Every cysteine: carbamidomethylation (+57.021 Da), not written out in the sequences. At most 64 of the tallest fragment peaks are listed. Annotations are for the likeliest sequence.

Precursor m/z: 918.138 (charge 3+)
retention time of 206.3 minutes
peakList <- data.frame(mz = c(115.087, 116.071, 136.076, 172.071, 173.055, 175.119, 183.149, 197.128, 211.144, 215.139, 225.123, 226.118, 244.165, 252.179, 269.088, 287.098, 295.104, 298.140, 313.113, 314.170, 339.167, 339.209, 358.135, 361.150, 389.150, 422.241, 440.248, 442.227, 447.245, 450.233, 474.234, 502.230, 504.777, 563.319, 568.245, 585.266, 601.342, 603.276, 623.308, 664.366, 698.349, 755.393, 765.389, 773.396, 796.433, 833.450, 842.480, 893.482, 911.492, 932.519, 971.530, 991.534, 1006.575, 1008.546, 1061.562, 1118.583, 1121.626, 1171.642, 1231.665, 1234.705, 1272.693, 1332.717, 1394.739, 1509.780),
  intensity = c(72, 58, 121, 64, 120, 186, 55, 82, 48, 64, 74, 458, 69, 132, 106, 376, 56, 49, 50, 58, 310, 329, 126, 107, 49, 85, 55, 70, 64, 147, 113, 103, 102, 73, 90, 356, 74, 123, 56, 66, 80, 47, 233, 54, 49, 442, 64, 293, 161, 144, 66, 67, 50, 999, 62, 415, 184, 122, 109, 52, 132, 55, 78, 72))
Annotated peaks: 116.071: y1, 173.055: b2, 244.165: y2, 269.088: b3-H2O, 287.098: b3, 314.170: int LEA, 358.135: b4, 389.150: int LDC, 442.227: y4-H2O, 447.245: y8-H2O 2+, 502.230: int LDCI, 504.777: y9 2+, 755.393: y13 2+, 796.433: y7-H2O, 893.482: y8-H2O, 911.492: y8, 1008.546: y9, 1121.626: y10, 1234.705: y11, 1394.739: y12, 1509.780: y13
Shortlist:
#1 DGNASGTTLLEALDCILPPTRPTDKP	90%
Modified residues: only the fixed ones
Calculated monoisotopic mass: 2751.3749 Da
Intensity explained: 37%
Residues whose order the peaks leave open: D1-G2, S5-L13, P19-D24

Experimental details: Species sampled: Homo sapiens. Conditions of this sample: material: breast tumour tissue (FFPE) spiked with super-SILAC mix. These are HCD spectra.